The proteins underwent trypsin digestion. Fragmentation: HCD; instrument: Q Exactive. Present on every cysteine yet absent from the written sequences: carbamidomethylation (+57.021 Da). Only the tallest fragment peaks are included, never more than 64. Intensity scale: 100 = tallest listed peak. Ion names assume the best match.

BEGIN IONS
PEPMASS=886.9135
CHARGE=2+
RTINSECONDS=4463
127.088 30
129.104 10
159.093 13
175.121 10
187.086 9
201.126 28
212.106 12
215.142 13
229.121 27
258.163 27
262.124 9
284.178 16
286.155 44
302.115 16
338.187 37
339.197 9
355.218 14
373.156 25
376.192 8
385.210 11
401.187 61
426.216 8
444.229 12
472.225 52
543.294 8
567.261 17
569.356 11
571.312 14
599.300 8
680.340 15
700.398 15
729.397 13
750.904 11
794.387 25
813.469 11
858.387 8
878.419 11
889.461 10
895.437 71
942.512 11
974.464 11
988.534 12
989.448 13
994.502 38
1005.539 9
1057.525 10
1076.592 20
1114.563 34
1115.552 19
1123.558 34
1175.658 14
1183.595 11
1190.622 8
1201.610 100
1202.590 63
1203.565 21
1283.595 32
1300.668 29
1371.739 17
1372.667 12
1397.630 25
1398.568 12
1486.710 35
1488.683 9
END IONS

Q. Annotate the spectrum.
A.
| m/z | ion |
|---|---|
| 175.121 | y1 |
| 338.187 | y2 |
| 567.261 | y4 |
| 680.340 | y5 |
| 794.387 | y6 |
| 895.437 | y7 |
| 994.502 | y8 |
| 1123.558 | y9 |
| 1283.595 | y10 |
| 1397.630 | y11 |
| 229.121 | b2 |
| 376.192 | b3 |
| 878.419 | y7-17 |
| 472.225 | b4-18 |
| 201.126 | a2 |

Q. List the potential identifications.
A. DLFNCEVTNLNDYR
How sure: confident
Close rivals: none

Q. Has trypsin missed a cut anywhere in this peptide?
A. No missed cleavages.

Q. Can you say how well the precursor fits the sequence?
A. Theoretical m/z 886.8991; mass error +16.3 ppm.

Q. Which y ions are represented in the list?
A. y1, y2, y4, y5, y6, y7, y8, y9, y10 and y11.

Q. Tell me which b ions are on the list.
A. b2 and b3.